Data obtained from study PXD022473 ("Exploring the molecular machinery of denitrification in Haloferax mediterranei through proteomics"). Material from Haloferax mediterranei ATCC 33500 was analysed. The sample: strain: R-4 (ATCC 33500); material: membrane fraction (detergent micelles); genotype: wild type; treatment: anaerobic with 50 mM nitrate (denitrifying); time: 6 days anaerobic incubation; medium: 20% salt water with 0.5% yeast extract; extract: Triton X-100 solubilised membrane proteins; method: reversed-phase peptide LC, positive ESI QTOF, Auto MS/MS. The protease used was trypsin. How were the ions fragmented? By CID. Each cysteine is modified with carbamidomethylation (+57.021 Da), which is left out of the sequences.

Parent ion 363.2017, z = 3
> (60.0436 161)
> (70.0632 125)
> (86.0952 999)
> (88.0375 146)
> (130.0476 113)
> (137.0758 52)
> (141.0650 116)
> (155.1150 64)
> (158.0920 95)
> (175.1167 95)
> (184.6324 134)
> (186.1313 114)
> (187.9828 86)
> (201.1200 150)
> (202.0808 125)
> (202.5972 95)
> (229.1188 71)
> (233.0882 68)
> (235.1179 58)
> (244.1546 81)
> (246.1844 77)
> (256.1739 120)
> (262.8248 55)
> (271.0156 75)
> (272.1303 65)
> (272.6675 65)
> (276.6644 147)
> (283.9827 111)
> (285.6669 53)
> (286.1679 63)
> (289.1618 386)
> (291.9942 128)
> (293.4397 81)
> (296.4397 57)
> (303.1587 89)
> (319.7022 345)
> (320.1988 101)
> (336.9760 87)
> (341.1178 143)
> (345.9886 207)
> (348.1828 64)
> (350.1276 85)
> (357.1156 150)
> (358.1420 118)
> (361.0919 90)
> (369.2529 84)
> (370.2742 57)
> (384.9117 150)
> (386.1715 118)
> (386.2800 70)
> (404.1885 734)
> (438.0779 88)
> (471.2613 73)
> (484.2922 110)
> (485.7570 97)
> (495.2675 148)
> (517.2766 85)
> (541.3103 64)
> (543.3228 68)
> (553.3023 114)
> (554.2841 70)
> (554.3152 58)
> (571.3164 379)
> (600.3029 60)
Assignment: VRIDSIDNR (prob. 99%)
Mass error: +4.7 ppm | Matched intensity: 46% | Backbone bonds with an ion: 6 of 8 | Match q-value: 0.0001 | Neutral mass: 1086.583 Da
Annotation:
  60.0436 imm. S
  86.0952 imm. L/I
  158.0920 y1-NH3
  175.1167 y1
  202.5972 y3^2+
  229.1188 internal ID
  256.1739 b2
  272.1303 y2-NH3
  286.1679 b5^2+
  289.1618 y2
  386.1715 y3-H2O
  404.1885 y3
  484.2922 b4
  485.7570 y8-H2O^2+
  517.2766 y4
  543.3228 a5
  553.3023 b5-H2O
  554.2841 b5-NH3
  571.3164 b5